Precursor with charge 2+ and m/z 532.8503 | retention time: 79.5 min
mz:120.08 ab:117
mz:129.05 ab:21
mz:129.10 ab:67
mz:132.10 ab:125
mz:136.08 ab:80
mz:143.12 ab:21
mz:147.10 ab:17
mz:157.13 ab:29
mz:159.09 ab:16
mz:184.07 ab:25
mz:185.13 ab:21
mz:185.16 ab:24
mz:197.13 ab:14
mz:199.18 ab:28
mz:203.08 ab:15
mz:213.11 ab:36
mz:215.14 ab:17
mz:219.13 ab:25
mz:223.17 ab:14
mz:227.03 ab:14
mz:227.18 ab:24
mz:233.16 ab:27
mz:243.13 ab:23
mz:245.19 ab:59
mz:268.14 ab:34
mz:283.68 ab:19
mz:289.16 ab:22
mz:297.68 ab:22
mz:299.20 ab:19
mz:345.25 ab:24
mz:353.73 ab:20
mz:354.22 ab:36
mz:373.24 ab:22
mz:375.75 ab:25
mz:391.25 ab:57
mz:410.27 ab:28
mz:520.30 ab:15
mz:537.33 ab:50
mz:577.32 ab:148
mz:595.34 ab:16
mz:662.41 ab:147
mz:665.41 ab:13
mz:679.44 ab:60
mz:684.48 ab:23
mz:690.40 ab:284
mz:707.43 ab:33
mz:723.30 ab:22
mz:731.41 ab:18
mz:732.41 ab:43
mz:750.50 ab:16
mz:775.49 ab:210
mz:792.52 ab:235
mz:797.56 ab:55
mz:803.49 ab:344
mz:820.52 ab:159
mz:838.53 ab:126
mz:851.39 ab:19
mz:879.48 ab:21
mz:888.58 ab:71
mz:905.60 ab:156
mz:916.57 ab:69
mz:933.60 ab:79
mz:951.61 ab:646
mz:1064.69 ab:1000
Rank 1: [Gln->pyro-Glu]-QRLRGLLLL
Reliability: near certain, 99%
Formula: C49H89N15O11; Calculated monoisotopic mass: 1063.6866 Da; Precursor error: -0.5 ppm; Intensity explained: 58%; Taxon: Homo sapiens; Residues the ladder does not order: Q1-R2
Fragment matches:
mz:120.08 ab:117 <unknown>
mz:129.05 ab:21 <unknown>
mz:129.10 ab:67 <unknown>
mz:132.10 ab:125 <y1>
mz:136.08 ab:80 <unknown>
mz:143.12 ab:21 <unknown>
mz:147.10 ab:17 <unknown>
mz:157.13 ab:29 <unknown>
mz:159.09 ab:16 <unknown>
mz:184.07 ab:25 <unknown>
mz:185.13 ab:21 <unknown>
mz:185.16 ab:24 <unknown>
mz:197.13 ab:14 <unknown>
mz:199.18 ab:28 <unknown>
mz:203.08 ab:15 <unknown>
mz:213.11 ab:36 <unknown>
mz:215.14 ab:17 <unknown>
mz:219.13 ab:25 <unknown>
mz:223.17 ab:14 <unknown>
mz:227.03 ab:14 <unknown>
mz:227.18 ab:24 <y2-H2O>
mz:233.16 ab:27 <unknown>
mz:243.13 ab:23 <unknown>
mz:245.19 ab:59 <y2>
mz:268.14 ab:34 <b2>
mz:283.68 ab:19 <unknown>
mz:289.16 ab:22 <b5-NH3 2+>
mz:297.68 ab:22 <b5 2+>
mz:299.20 ab:19 <unknown>
mz:345.25 ab:24 <unknown>
mz:353.73 ab:20 <unknown>
mz:354.22 ab:36 <b6 2+>
mz:373.24 ab:22 <unknown>
mz:375.75 ab:25 <unknown>
mz:391.25 ab:57 <unknown>
mz:410.27 ab:28 <unknown>
mz:520.30 ab:15 <b4-NH3>
mz:537.33 ab:50 <b4>
mz:577.32 ab:148 <b5-NH3>
mz:595.34 ab:16 <unknown>
mz:662.41 ab:147 <unknown>
mz:665.41 ab:13 <unknown>
mz:679.44 ab:60 <a6>
mz:684.48 ab:23 <y6>
mz:690.40 ab:284 <b6-NH3>
mz:707.43 ab:33 <b6>
mz:723.30 ab:22 <unknown>
mz:731.41 ab:18 <unknown>
mz:732.41 ab:43 <unknown>
mz:750.50 ab:16 <unknown>
mz:775.49 ab:210 <unknown>
mz:792.52 ab:235 <a7>
mz:797.56 ab:55 <y7>
mz:803.49 ab:344 <b7-NH3>
mz:820.52 ab:159 <b7>
mz:838.53 ab:126 <unknown>
mz:851.39 ab:19 <unknown>
mz:879.48 ab:21 <unknown>
mz:888.58 ab:71 <unknown>
mz:905.60 ab:156 <a8>
mz:916.57 ab:69 <b8-NH3>
mz:933.60 ab:79 <b8>
mz:951.61 ab:646 <unknown>
mz:1064.69 ab:1000 <precursor>

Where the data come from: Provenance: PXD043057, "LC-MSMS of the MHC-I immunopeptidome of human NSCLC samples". The material is from Homo sapiens. Sample preparation did not include digestion with a protease. Mass spectrometer used: orbitrap.